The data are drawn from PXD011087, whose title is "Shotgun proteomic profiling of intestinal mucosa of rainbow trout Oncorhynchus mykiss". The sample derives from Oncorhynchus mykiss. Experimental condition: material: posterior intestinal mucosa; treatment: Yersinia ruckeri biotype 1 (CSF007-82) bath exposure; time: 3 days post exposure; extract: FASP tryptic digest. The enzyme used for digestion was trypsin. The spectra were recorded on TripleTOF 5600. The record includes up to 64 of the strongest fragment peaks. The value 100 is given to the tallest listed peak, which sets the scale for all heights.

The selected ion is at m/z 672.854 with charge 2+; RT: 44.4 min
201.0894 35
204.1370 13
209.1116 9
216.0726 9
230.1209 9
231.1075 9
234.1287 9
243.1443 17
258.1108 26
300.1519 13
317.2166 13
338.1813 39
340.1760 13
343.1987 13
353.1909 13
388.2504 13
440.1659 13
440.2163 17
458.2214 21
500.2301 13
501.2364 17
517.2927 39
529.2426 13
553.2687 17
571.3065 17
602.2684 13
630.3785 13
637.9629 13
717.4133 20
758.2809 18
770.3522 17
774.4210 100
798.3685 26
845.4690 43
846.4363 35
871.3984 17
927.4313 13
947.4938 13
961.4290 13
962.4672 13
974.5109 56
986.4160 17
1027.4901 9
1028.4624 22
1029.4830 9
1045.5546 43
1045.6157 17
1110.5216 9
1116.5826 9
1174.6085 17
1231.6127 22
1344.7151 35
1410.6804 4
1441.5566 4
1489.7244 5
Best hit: IGEAEAGSIEAIGK (prob. 99%)
Modified residues: none
Calculated mass: 1343.6933 Da
Matched intensity: 41%
Cleavages seen: 12 of 13
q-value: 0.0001
Observed mass: 1343.693 Da
Fragment matches:
  204.1370 y2
  300.1519 b3
  317.2166 y3
  388.2504 y4
  500.2301 b5
  517.2927 y5
  553.2687 b6-18
  630.3785 y6
  717.4133 y7
  774.4210 y8
  845.4690 y9
  974.5109 y10
  1045.5546 y11
  1174.6085 y12
  1231.6127 y13